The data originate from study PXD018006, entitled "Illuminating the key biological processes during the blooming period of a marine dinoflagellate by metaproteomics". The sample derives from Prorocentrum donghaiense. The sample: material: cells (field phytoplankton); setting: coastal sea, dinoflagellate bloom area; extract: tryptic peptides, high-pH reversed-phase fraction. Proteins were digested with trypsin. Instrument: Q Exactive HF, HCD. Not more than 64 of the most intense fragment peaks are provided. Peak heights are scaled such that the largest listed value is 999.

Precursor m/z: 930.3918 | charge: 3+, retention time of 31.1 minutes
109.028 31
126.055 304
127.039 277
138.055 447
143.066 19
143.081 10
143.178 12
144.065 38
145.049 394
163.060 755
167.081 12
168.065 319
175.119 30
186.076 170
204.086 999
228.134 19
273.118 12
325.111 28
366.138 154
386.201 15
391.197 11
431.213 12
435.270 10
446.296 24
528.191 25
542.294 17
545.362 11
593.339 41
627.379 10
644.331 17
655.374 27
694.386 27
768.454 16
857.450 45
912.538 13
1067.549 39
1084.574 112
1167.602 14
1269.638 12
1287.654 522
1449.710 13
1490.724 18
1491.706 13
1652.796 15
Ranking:
1. LN(+1702.58)YTGTFIR with an M+2 precursor [90%]
Modifications: an N-glycan of composition HexNAc2Hex8 on N2; Elemental formula: C114H183N15O64; Theoretical neutral mass: 2786.1526 Da; Order not fixed by the main ion series: L1-N2, G5-T6, F7-I8
Peaks accounted for: 138.06 -> ox HexNAc fragment, 144.07 -> ox HexNAc fragment, 168.07 -> ox HexNAc-2H2O, 175.12 -> y1, 186.08 -> ox HexNAc-H2O, 204.09 -> ox HexNAc, 228.13 -> b2, 366.14 -> ox HexHexNAc, 391.20 -> b3, 435.27 -> y3, 528.19 -> ox Hex2HexNAc, 593.34 -> y5, 644.33 -> Y1++, 694.39 -> y6, 857.45 -> y7, 1084.57 -> Y0, 1287.65 -> Y1, 1490.72 -> Y2, 1652.80 -> Y3